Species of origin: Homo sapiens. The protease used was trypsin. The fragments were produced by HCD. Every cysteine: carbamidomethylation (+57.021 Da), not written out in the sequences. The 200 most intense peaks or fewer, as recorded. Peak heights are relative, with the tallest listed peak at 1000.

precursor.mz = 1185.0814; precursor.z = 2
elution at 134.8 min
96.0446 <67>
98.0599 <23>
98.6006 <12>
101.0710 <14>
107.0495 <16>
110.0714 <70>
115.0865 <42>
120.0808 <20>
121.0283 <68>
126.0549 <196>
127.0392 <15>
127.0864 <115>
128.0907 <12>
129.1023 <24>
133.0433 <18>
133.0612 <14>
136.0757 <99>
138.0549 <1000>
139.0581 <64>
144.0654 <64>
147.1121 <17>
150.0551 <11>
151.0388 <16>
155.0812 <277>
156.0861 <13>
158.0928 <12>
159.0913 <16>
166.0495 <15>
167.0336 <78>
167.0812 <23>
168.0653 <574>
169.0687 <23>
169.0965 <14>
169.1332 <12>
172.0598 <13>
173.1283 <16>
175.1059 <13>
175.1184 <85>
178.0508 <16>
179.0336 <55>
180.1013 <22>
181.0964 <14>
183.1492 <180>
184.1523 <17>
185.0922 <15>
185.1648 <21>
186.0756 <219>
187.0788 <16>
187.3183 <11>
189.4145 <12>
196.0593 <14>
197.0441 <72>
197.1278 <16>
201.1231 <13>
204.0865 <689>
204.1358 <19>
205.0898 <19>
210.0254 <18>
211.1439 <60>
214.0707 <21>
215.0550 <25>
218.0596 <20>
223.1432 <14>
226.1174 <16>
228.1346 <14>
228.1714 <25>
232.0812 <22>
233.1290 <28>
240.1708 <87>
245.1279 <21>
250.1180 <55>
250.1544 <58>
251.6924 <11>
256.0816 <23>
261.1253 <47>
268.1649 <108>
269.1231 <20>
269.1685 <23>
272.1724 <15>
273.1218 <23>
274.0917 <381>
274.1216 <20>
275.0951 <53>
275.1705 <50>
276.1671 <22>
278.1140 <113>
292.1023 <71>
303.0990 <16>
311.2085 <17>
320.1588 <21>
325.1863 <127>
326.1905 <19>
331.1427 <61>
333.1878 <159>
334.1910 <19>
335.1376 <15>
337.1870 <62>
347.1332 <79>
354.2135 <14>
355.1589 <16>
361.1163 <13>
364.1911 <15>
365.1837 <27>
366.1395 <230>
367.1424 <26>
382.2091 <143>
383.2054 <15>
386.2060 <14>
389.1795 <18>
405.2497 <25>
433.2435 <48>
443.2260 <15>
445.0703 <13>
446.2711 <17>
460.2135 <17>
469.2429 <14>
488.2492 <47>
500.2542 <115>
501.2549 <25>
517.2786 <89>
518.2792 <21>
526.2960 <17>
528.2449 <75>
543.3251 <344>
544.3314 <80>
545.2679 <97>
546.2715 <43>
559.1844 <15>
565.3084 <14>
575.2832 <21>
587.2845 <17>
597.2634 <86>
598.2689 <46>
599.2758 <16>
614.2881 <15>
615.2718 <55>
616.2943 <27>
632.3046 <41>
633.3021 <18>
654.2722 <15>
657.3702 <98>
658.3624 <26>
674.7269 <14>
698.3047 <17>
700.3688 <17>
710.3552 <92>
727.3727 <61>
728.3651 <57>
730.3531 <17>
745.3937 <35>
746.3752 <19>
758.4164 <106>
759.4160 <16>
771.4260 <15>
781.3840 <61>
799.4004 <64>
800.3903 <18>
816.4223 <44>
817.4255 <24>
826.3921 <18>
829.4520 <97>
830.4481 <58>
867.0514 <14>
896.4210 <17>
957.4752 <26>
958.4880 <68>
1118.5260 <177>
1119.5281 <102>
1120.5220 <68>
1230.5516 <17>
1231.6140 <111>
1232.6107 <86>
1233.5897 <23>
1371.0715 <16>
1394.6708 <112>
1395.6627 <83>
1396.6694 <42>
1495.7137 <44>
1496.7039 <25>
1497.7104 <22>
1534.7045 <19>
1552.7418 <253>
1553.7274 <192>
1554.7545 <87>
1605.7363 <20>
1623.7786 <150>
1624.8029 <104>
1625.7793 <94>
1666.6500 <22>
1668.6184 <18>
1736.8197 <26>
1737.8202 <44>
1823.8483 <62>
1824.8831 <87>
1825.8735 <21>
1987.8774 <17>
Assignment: GPINYSLAGTYICEATNPIGTR isolated at M+1
Probability correct: 90%
Mods: only the fixed ones; Molecular formula: C103H162N28O34S; Calculated mass: 2367.1529 Da; Share of listed intensity explained: 37%; Backbone bonds with an ion: 20 of 21; From protein: Nectin-1 (NECTIN1, Q15223); Position in protein: 304-325; Organism: Homo sapiens; Observed mass: 2368.148 Da (M+1 peak)
Peak annotations: {"127.09": "a2", "128.09": "a2 iso1", "133.04": "immonium C(cam)", "136.08": "immonium Y", "155.08": "b2", "156.09": "b2 iso1", "158.09": "y1-NH3", "175.12": "y1", "240.17": "a3", "250.15": "b3-H2O", "268.16": "b3", "269.17": "b3 iso1", "276.17": "y2", "325.19": "int. PIN", "326.19": "int. PIN iso1", "333.19": "y3", "334.19": "y3 iso1", "354.21": "a4", "361.12": "int. CEA", "365.18": "b4-NH3", "382.21": "b4", "446.27": "y4", "488.25": "int. PINY", "517.28": "a5", "518.28": "a5 iso1", "526.30": "y5-NH3", "528.24": "b5-NH3", "543.33": "y5", "544.33": "y5 iso1", "545.27": "b5", "546.27": "b5 iso1", "575.28": "int. PINYS", "614.29": "b6-H2O", "615.27": "b6-NH3", "632.30": "b6", "633.30": "b6 iso1", "657.37": "y6", "727.37": "b7-H2O", "728.37": "b7-NH3", "745.39": "b7", "758.42": "y7", "759.42": "y7 iso1", "799.40": "b8-NH3", "816.42": "b8", "817.43": "b8 iso1", "829.45": "y8", "830.45": "y8 iso1", "957.48": "b10-NH3", "958.49": "y9", "1118.53": "y10", "1119.53": "y10 iso1", "1120.52": "y10 iso2", "1231.61": "y11", "1232.61": "y11 iso1", "1394.67": "y12", "1395.66": "y12 iso1", "1396.67": "y12 iso2", "1495.71": "y13", "1552.74": "y14", "1623.78": "y15"}